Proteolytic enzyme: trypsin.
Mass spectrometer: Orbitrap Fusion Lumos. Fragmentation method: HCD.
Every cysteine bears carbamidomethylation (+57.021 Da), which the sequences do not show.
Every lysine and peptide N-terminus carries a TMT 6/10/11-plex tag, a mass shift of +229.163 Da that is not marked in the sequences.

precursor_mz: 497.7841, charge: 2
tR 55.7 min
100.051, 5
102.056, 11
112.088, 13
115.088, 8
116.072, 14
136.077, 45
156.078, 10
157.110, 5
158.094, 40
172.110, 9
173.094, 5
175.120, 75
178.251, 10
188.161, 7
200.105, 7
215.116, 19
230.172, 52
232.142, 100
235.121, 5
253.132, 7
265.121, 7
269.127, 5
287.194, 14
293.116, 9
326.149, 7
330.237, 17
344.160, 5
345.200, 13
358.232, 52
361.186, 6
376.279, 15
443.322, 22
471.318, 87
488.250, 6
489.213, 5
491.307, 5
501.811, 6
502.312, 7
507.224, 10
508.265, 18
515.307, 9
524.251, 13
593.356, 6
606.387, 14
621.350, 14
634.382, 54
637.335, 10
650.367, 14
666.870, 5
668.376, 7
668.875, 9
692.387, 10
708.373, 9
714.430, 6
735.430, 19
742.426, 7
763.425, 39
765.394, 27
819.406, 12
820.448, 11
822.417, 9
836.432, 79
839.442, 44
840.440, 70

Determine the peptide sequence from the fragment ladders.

Charge 2+ and m/z 497.7841 put the neutral mass of the precursor at 993.554 Da.

Starting from water plus a proton (19.018), the y series reads from the C-terminus:
y1 175.120: +156.102 = R
y2 232.142: +57.022 = G
y3 361.186: +129.044 = E
y4 524.251: +163.065 = Y
y5 637.335: +113.084 = L/I
y6 708.373: +71.038 = A
Final y -> MH+: 286.19 = G with the terminal +229.16

b ladder as read from the N-terminus, with a proton (1.007) as the base:
b1 287.194: +286.187 = G with the terminal +229.16
b2 358.232: +71.038 = A
b3 471.318: +113.086 = L/I
b4 634.382: +163.064 = Y
b5 763.425: +129.043 = E
b6 820.448: +57.023 = G
Delta (MH+ - H2O - last b): 156.10 = R

The matched peptide reads GAIYEGR and has a calculated mass of 993.545 Da. Telling L from I takes more than these masses.

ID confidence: 0.99
Fragment annotation: 102.056 = immonium E | 112.088 = immonium R-NH3 | 136.077 = immonium Y | 157.110 = y1-H2O | 158.094 = y1-NH3 | 175.120 = y1 | 215.116 = y2-NH3 | 230.172 = intact tag | 232.142 = y2 | 265.121 = YE-CO internal | 287.194 = b1 | 293.116 = YE internal | 330.237 = a2 | 344.160 = y3-NH3 | 358.232 = b2 | 361.186 = y3 | 443.322 = a3 | 471.318 = b3 | 507.224 = y4-NH3 | 524.251 = y4 | 606.387 = a4 | 634.382 = b4 | 637.335 = y5 | 708.373 = y6 | 735.430 = a5 | 763.425 = b5 | 820.448 = b6